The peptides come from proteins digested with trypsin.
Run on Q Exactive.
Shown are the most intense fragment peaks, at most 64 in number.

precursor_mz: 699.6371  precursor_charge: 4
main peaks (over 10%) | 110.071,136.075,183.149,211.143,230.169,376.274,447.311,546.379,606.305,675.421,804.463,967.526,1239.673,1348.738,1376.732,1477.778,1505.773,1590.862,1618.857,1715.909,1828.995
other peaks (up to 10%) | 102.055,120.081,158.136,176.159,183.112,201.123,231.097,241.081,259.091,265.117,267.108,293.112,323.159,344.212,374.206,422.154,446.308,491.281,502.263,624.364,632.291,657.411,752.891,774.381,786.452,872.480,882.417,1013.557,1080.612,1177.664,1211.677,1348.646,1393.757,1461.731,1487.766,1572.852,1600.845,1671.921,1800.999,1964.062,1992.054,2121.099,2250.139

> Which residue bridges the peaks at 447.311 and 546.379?
It works out to 99.068, which fits valine (V) (residue mass 99.068).

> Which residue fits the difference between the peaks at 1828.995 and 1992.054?
Taking the difference yields 163.059, in agreement with tyrosine (Y), residue mass 163.063.

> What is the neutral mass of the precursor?
2794.519 Da, from (m/z − 1.00728) × 4.

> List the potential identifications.
[TMT6plex]-NFDFEK[TMT6plex]HELPIYEEVAK[TMT6plex]
ID confidence: 99%

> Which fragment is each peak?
[(376.274, "y1 +K[TMT6plex]"), (447.311, "y2 +A"), (546.379, "y3 +V"), (675.421, "y4 +E"), (804.463, "y5 +E"), (967.526, "y6 +Y"), (1080.612, "y7 +I"), (1177.664, "y8 +P"), (344.212, "b1 +[TMT6plex]-N"), (491.281, "b2 +F"), (606.305, "b3 +D"), (882.417, "b5 +FE"), (1239.673, "b6 +K[TMT6plex]"), (1376.732, "b7 +H"), (1505.773, "b8 +E"), (1618.857, "b9 +L"), (1715.909, "b10 +P"), (1828.995, "b11 +I"), (1992.054, "b12 +Y"), (2121.099, "b13 +E"), (2250.139, "b14 +E"), (657.411, "y4-H2O"), (786.452, "y5-H2O"), (1013.557, "y13-NH3(2+)"), (1487.766, "b8-H2O"), (1600.845, "b9-H2O"), (1211.677, "a6"), (1348.738, "a7"), (1477.778, "a8"), (1590.862, "a9"), (1800.999, "a11"), (1964.062, "a12"), (183.149, "int LP-CO"), (211.143, "int LP"), (231.097, "int EE-CO"), (241.081, "int EE-H2O"), (259.091, "int EE"), (265.117, "int YE-CO"), (267.108, "int HE"), (293.112, "int YE"), (374.206, "int PIY"), (422.154, "int YEE"), (624.364, "int EK[TMT6plex]H"), (632.291, "int PIYEE"), (102.055, "imm. E"), (110.071, "imm. H"), (120.081, "imm. F"), (136.075, "imm. Y"), (230.169, "cleaved tag")]

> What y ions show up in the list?
y1, y2, y3, y4, y5, y6, y7 and y8.

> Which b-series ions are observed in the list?
b1, b2, b3, b5, b6, b7, b8, b9, b10, b11, b12, b13 and b14.

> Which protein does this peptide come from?
Membrane palmitoylated protein 2 (NEMVEDRAFT_v1g116416, A7SFE0), residues 287 to 303.